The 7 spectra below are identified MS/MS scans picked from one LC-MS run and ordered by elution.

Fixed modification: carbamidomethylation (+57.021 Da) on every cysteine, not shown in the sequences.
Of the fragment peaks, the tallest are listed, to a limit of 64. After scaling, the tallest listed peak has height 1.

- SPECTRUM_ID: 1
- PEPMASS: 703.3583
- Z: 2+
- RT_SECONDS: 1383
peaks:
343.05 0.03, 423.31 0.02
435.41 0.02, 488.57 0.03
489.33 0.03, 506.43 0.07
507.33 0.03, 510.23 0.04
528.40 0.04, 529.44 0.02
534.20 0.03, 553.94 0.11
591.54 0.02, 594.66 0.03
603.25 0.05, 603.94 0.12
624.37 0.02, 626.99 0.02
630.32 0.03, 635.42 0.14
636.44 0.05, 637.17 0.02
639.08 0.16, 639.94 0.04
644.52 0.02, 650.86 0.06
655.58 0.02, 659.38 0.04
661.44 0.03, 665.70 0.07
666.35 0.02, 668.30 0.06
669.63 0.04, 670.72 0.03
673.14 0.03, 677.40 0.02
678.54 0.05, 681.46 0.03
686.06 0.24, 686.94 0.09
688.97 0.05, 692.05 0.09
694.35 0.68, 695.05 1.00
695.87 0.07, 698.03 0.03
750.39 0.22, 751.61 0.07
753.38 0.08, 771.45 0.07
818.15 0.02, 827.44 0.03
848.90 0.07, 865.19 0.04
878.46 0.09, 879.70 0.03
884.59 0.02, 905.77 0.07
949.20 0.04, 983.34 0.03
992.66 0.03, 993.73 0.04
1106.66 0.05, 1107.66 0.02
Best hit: EAVNNKDEAFIR
Probability: 0.99
Theoretical neutral mass: 1404.6997 Da
Error: +1.6 ppm
Backbone bonds with an ion: 8 of 11
Measured neutral mass: 1404.702 Da
What each peak is:
435.41 → y_3
506.43 → y_4
507.33 → y_4 13C
510.23 → b_5-H2O
528.40 → b_5
553.94 → y_9²⁺
635.42 → y_5
636.44 → y_5 13C
639.08 → y_11²⁺
694.35 → precursor-H2O²⁺
750.39 → y_6
753.38 → b_7-H2O
771.45 → b_7
878.46 → y_7
992.66 → y_8
1106.66 → y_9
1107.66 → y_9 13C

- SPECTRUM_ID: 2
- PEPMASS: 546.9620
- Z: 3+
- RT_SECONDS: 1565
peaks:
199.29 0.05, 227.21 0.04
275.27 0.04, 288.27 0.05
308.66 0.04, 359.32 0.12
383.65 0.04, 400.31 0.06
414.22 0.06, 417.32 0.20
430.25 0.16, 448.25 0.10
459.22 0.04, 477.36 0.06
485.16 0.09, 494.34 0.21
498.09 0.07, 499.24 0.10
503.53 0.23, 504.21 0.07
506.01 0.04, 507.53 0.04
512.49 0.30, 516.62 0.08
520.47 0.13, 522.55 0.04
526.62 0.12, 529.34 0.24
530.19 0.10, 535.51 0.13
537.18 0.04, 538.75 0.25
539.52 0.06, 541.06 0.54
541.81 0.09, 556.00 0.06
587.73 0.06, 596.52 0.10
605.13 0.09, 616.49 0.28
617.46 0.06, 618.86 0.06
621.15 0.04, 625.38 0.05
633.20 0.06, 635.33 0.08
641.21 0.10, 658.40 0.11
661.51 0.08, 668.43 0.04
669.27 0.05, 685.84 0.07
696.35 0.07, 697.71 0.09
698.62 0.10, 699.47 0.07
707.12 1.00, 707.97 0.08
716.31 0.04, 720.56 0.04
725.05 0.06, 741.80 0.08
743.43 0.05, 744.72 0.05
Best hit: LISCHLGNGASVAAIR
Probability: 0.90
Theoretical neutral mass: 1637.8672 Da
Error: -1.8 ppm
Backbone bonds with an ion: 7 of 15
Protein's organism: Eubacterium limosum
Measured neutral mass: 1637.864 Da
What each peak is:
199.29 → a_2
227.21 → b_2
288.27 → y_2
359.32 → y_3
430.25 → y_4
448.25 → b_8²⁺
503.53 → b_10-H2O²⁺ or y_15-H2O³⁺
512.49 → b_10²⁺
529.34 → y_5
530.19 → y_5 13C
541.06 → precursor-H2O³⁺
596.52 → b_12-H2O²⁺
616.49 → y_6
617.46 → y_6 13C
641.21 → b_13²⁺
707.12 → y_14²⁺

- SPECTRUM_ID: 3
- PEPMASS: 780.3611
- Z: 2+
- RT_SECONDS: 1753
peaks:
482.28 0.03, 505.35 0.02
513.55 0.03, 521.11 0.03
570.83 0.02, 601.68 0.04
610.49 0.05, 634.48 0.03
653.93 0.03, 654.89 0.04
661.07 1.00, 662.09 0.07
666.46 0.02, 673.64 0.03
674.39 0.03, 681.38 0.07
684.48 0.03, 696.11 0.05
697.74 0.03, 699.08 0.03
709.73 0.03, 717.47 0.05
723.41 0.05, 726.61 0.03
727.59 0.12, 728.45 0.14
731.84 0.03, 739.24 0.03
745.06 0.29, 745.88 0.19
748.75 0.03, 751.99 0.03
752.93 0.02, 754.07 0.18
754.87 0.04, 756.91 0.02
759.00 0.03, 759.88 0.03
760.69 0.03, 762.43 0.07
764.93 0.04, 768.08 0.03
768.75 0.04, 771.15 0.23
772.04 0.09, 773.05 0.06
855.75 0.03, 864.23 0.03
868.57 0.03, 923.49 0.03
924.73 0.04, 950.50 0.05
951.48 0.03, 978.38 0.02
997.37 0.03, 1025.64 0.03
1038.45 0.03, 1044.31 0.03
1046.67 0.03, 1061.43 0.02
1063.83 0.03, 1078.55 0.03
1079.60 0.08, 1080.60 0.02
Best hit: M(ox)EGFGVELAQGSYR
Probability: 0.90
Theoretical neutral mass: 1558.7086 Da
Error: -0.6 ppm
Backbone bonds with an ion: 5 of 13
Measured neutral mass: 1558.708 Da
What each peak is:
482.28 → y_4
610.49 → y_5
681.38 → y_6
771.15 → precursor-H2O²⁺
923.49 → y_8
950.50 → b_9
951.48 → b_9 13C
1078.55 → b_10
1079.60 → y_10
1080.60 → y_10 13C

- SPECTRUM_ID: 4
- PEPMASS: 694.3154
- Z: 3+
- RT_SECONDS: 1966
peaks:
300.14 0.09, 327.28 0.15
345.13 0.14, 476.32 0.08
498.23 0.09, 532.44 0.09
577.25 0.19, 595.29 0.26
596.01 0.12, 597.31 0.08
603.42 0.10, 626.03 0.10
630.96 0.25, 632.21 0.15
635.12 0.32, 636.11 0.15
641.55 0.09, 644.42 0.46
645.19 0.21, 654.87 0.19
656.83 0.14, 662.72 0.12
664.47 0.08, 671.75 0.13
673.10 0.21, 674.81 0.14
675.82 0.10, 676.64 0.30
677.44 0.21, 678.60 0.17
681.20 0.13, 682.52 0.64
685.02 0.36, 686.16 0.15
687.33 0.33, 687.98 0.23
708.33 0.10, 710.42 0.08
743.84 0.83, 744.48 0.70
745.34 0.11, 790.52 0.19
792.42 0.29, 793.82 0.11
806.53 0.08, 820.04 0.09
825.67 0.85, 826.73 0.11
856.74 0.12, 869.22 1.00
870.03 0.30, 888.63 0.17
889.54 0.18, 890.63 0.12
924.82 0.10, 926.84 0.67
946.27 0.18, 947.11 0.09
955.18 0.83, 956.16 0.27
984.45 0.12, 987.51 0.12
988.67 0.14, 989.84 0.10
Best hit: DGGDSYIIATEEGVMHQMK
Probability: 0.90
Theoretical neutral mass: 2079.9241 Da
Error: +0.1 ppm
Backbone bonds with an ion: 8 of 18
Measured neutral mass: 2079.924 Da
What each peak is:
345.13 → b_4
577.25 → b_6-H2O
595.29 → b_6 or y_10²⁺
630.96 → y_11²⁺
654.87 → b_13²⁺
687.33 → y_12²⁺
708.33 → b_7
743.84 → y_13²⁺
825.67 → y_14²⁺
869.22 → y_15²⁺
926.84 → y_16²⁺
955.18 → y_17²⁺

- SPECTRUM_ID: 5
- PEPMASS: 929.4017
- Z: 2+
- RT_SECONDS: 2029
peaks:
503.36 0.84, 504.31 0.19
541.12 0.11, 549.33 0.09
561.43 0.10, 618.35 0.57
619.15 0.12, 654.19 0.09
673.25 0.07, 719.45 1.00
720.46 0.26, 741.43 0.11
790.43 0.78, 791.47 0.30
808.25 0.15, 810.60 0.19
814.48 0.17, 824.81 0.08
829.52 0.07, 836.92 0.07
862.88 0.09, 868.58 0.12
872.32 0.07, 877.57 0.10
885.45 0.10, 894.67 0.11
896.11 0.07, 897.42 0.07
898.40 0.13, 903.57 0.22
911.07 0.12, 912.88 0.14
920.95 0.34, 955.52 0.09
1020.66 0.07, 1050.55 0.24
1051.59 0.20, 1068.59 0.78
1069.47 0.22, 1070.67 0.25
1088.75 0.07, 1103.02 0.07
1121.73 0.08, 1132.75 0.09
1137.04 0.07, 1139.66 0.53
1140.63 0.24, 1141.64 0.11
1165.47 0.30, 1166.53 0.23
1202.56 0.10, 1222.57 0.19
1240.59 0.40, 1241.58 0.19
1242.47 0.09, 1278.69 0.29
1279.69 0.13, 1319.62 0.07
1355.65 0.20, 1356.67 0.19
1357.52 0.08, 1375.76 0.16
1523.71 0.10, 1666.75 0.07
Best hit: DDEGYIDFLATDPACR
Probability: 0.99
Theoretical neutral mass: 1856.7887 Da
Error: +0.1 ppm
Backbone bonds with an ion: 10 of 15
Measured neutral mass: 1856.789 Da
What each peak is:
503.36 → y_4
504.31 → y_4 13C
618.35 → y_5
619.15 → y_5 13C
719.45 → y_6
720.46 → y_6 13C
790.43 → y_7
791.47 → y_7 13C
808.25 → b_7
814.48 → y_14²⁺
903.57 → y_8
955.52 → b_8
1050.55 → y_9 or b_9-H2O
1068.59 → b_9
1069.47 → b_9 13C
1121.73 → b_10-H2O
1139.66 → b_10
1140.63 → b_10 13C
1165.47 → y_10
1166.53 → y_10 13C
1222.57 → b_11-H2O
1240.59 → b_11
1241.58 → b_11 13C
1278.69 → y_11
1279.69 → y_11 13C
1355.65 → b_12
1356.67 → b_12 13C
1523.71 → b_14
1666.75 → b_15-NH3

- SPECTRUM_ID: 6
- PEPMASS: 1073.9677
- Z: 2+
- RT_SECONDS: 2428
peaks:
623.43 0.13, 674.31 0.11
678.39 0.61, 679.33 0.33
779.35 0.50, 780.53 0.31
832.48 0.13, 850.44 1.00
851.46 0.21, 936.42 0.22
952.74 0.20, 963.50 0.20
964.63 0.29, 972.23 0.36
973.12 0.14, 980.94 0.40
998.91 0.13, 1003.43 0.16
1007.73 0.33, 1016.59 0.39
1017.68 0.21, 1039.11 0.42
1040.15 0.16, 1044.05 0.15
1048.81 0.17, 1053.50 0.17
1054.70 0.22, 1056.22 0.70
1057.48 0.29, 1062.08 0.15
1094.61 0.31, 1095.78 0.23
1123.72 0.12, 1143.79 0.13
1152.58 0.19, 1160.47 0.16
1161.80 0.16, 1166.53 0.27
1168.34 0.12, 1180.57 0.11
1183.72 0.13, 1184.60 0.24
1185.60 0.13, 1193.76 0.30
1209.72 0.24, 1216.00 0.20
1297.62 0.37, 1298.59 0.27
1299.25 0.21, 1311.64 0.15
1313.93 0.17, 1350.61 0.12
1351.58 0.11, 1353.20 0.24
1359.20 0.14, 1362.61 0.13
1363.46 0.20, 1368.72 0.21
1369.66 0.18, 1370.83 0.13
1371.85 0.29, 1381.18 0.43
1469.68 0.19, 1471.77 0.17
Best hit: ENWFDFDVMIATPDMMGK
Probability: 0.90
Theoretical neutral mass: 2145.9210 Da
Error: -0.1 ppm
Backbone bonds with an ion: 7 of 17
Protein's organism: Eubacterium limosum
Measured neutral mass: 2145.921 Da
What each peak is:
674.31 → b_5-H2O
678.39 → y_6
679.33 → y_6 13C
779.35 → y_7
780.53 → y_7 13C
832.48 → y_8-H2O
850.44 → y_8
851.46 → y_8 13C
936.42 → b_7-H2O
952.74 → y_16²⁺
963.50 → y_9
1053.50 → b_8
1094.61 → y_10
1095.78 → y_10 13C
1166.53 → b_9-H2O
1184.60 → b_9
1185.60 → b_9 13C
1193.76 → y_11
1297.62 → b_10
1298.59 → b_10 13C
1350.61 → b_11-H2O
1351.58 → b_11-H2O 13C
1368.72 → b_11
1369.66 → b_11 13C
1469.68 → b_12

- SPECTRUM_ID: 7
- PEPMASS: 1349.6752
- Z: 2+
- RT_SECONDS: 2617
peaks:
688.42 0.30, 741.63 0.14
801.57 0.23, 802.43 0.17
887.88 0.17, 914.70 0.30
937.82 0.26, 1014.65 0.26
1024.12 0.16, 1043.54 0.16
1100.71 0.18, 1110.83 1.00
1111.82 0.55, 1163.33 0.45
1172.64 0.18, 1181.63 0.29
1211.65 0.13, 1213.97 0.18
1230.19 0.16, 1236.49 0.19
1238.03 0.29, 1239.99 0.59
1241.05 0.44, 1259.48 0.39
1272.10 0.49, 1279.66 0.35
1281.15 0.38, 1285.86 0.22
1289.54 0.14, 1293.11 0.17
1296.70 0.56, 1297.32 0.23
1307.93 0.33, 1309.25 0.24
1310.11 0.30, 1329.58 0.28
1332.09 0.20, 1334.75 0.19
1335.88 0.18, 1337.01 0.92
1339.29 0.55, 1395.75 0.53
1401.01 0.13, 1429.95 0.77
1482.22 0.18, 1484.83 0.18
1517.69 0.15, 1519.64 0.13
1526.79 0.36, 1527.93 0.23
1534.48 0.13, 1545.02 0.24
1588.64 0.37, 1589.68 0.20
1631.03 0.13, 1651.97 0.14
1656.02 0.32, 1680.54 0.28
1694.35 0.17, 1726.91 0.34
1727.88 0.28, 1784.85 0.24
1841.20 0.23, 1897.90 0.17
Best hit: DNDIVNMGLAEMVDAPVILIGDIDR
Probability: 0.99
Theoretical neutral mass: 2697.3354 Da
Error: +0.2 ppm
Backbone bonds with an ion: 11 of 24
Protein's organism: Eubacterium limosum
Measured neutral mass: 2697.336 Da
What each peak is:
688.42 → y_6
801.57 → y_7
1014.65 → y_19²⁺
1043.54 → b_10
1110.83 → y_10
1111.82 → y_10 13C
1172.64 → b_11
1181.63 → y_11
1279.66 → y_12-NH3
1296.70 → y_12
1395.75 → y_13
1517.69 → b_14
1526.79 → y_14
1527.93 → y_14 13C
1588.64 → b_15
1589.68 → b_15 13C
1656.02 → y_15
1726.91 → y_16
1727.88 → y_16 13C
1784.85 → b_17
1897.90 → b_18

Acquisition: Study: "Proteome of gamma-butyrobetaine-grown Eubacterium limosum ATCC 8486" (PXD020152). The sample under study is from Eubacterium limosum. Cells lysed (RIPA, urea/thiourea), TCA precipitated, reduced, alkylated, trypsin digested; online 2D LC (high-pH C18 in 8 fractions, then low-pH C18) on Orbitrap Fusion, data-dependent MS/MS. Experimental condition: strain: ATCC 8486; genome: CP019962.1; material: cells; treatment: gamma-butyrobetaine as growth substrate; dose: 50 mM; medium: defined anaerobic low salt medium. The enzyme used for digestion was trypsin. MS used: Orbitrap Fusion. Expect fragment mass errors of up to 0.5 m/z.